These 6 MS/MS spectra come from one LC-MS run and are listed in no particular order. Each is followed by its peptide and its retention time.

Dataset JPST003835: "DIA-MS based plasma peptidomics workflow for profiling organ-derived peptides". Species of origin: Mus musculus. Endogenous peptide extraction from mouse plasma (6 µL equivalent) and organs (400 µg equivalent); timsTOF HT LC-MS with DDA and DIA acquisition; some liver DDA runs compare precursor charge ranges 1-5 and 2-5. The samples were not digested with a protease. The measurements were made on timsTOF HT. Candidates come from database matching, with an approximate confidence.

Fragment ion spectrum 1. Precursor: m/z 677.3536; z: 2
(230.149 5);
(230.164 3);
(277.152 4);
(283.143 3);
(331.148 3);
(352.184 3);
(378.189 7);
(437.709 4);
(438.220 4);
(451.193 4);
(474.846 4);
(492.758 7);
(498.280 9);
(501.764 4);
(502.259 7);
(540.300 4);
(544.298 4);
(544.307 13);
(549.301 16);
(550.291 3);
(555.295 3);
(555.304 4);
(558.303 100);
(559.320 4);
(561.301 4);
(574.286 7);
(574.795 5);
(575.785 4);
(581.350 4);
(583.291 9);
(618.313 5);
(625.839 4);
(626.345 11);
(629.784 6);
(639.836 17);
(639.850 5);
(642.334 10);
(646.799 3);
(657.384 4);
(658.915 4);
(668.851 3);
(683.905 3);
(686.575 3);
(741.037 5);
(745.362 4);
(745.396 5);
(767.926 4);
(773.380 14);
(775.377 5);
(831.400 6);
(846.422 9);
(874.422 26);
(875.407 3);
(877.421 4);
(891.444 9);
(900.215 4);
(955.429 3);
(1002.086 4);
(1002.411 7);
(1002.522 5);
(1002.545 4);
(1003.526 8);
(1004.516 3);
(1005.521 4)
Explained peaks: 352.184 = y3; 498.280 = b6; 555.304 = b7; 642.334 = b8; 773.380 = b9; 874.422 = b10; 437.709 = b10++; 1002.522 = b11; 501.764 = b11++; 558.303 = b12++; 639.836 = b13++; 378.189 = b9-H2O++; 492.758 = b11-H2O++; 549.301 = b12-H2O++; 668.851 = precursor-NH3++; 230.149 = int. TK
Candidate sequences:
#1 RGGAGVGSMTKIYG	99%
Retention time: 16.1 min

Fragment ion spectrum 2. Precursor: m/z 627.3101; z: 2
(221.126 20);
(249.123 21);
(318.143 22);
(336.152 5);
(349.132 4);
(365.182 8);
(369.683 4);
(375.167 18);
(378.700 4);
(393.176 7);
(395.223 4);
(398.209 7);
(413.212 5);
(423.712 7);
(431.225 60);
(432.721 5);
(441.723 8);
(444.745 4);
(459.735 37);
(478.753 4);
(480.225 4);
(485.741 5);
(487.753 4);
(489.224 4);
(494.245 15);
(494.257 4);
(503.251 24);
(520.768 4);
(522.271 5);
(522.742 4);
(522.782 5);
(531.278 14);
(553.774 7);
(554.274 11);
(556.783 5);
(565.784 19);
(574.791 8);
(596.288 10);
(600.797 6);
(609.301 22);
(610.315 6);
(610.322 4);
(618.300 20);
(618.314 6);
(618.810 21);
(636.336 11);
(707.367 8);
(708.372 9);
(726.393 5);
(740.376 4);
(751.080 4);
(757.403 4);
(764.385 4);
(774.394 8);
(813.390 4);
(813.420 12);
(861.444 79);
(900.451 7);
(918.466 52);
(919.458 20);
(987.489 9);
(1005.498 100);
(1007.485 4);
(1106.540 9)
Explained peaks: 480.225 = y5; 636.336 = y6; 707.367 = y7; 764.385 = y8; 861.444 = y9; 431.225 = y9++; 918.466 = y10; 459.735 = y10++; 1005.498 = y11; 503.251 = y11++; 1106.540 = y12; 553.774 = y12++; 249.123 = b2; 336.152 = b3; 393.176 = b4; 618.300 = b7; 774.394 = b8; 487.753 = b10++; 531.278 = b11++; 574.791 = b12++; 349.132 = y4-H2O; 618.314 = y6-H2O; 900.451 = y10-H2O; 987.489 = y11-H2O; 494.245 = y11-H2O++; 318.143 = b3-H2O; 375.167 = b4-H2O; 378.700 = b8-H2O++; 478.753 = b10-H2O++; 522.271 = b11-H2O++; 565.784 = b12-H2O++; 221.126 = a2; 365.182 = a4
Candidate sequences:
#1 FTSGPGARISSSS	99%
Retention time: 11.1 min

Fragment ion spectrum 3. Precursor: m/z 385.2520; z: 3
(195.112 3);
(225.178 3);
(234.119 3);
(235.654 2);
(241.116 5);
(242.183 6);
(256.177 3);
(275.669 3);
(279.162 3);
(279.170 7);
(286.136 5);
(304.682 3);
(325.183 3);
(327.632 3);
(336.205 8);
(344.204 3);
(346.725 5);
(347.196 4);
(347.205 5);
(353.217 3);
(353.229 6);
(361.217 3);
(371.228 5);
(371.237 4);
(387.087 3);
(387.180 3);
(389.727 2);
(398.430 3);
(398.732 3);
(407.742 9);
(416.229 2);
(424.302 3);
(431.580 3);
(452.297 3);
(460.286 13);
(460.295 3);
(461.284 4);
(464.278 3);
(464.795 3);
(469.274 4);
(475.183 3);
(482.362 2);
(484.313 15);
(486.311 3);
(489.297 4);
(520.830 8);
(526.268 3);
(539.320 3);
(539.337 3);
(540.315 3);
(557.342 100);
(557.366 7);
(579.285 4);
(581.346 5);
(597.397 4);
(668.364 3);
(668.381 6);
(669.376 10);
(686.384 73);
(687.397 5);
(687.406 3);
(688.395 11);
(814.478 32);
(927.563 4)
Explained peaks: 361.217 = y3; 460.286 = y4; 557.342 = y5; 279.170 = y5++; 686.384 = y6; 814.478 = y7; 407.742 = y7++; 927.563 = y8; 464.278 = y8++; 520.830 = y9++; 597.397 = b5; 539.337 = y5-H2O; 540.315 = y5-NH3; 668.381 = y6-H2O; 398.732 = y7-H2O++; 256.177 = int. VR; 353.217 = int. LKE-H2O; 353.229 = int. PVR; 371.228 = int. LKE; 452.297 = int. PVRV; 484.313 = int. ILKE
Candidate sequences:
#1 IILKEPVRVS	90%
Retention time: 20.3 min

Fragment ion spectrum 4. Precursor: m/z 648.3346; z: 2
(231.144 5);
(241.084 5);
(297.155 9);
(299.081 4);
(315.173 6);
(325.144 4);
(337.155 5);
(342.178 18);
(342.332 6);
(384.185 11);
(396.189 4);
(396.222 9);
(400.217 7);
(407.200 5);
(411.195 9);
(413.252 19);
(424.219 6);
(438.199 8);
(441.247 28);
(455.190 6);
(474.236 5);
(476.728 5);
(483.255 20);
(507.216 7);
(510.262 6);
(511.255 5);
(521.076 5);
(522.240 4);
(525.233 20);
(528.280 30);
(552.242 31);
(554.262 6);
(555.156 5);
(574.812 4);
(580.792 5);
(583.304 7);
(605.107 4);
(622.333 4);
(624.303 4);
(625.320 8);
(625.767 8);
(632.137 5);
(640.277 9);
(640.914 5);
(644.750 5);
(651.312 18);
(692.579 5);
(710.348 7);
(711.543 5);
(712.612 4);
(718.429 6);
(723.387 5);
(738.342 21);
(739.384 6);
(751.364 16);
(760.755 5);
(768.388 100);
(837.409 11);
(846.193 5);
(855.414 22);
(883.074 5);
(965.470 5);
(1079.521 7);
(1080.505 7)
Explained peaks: 768.388 = y7; 855.414 = y8; 342.178 = b4; 441.247 = b5; 528.280 = b6; 965.470 = b10; 1079.521 = b11; 751.364 = y7-NH3; 837.409 = y8-H2O; 424.219 = b5-NH3; 510.262 = b6-H2O; 511.255 = b6-NH3; 413.252 = a5; 396.189 = int. SPPN; 438.199 = int. PPNE; 455.190 = int. PNEN; 552.242 = int. PPNEN; 554.262 = int. PNENV; 651.312 = int. PPNENV
Candidate sequences:
#1 GGVQVSPPNENVV	99%
Retention time: 24.7 min

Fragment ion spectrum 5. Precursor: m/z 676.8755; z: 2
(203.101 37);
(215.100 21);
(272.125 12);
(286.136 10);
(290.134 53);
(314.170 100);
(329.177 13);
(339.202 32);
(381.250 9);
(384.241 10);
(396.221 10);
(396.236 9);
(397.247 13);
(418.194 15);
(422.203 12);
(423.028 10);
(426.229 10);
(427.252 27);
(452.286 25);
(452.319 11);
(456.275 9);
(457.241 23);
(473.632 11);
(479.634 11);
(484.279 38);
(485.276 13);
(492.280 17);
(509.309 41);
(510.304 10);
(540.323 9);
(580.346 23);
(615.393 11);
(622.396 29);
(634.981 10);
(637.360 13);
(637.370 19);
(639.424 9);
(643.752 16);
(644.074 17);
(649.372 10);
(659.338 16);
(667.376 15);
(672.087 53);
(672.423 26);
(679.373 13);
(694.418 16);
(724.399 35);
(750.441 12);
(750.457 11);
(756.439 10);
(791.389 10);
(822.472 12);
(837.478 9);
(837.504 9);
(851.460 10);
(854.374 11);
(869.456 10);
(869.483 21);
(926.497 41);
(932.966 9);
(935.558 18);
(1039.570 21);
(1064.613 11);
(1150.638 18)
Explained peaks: 203.101 = y2; 290.134 = y3; 418.194 = y4; 659.338 = y6; 869.483 = y8; 926.497 = y9; 1039.570 = y10; 215.100 = b2; 314.170 = b3; 427.252 = b4; 484.279 = b5; 694.418 = b7; 822.472 = b8; 935.558 = b9; 1150.638 = b11; 272.125 = y3-H2O; 851.460 = y8-H2O; 339.202 = int. PIQ; 381.250 = int. LGPI; 396.221 = int. GPIQ; 452.286 = int. PIQL; 457.241 = int. QLQS; 580.346 = int. PIQLQ; 667.376 = int. PIQLQS
Candidate sequences:
#1 DVVLGPIQLQSPS	99%
Retention time: 42.9 min

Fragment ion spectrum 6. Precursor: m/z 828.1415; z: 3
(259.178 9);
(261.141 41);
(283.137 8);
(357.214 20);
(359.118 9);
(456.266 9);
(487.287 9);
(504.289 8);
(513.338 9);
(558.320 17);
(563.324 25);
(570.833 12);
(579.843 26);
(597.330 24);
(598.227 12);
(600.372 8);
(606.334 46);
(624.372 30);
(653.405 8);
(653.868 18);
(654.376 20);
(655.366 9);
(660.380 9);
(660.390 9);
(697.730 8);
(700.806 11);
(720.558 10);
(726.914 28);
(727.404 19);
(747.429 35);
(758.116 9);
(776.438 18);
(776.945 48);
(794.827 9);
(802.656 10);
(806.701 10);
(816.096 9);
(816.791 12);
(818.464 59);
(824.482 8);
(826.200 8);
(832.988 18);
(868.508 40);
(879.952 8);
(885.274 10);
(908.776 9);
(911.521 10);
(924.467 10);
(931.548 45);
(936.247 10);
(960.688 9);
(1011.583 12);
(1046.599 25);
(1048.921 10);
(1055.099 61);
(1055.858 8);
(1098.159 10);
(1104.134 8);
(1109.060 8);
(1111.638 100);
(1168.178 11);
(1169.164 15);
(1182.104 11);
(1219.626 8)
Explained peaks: 261.141 = y2; 660.390 = y6; 747.429 = y7; 818.464 = y8; 931.548 = y9; 579.843 = y11++; 357.214 = b3; 624.372 = b6; 911.521 = b9; 456.266 = b9++; 606.334 = b12++; 726.914 = b14++; 776.438 = b15++; 832.988 = b16++; 868.508 = b17++; 1055.099 = b21++; 1111.638 = b22++; 1168.178 = b23++; 570.833 = y11-H2O++; 1169.164 = y23-NH3++; 597.330 = b12-H2O++; 653.868 = b13-H2O++; 654.376 = b13-NH3++; 824.482 = b16-NH3++; 1046.599 = b21-NH3++
Candidate sequences:
#1 KVEPAVSSIVNSIQVLASKSAILE	99%
Retention time: 54.1 min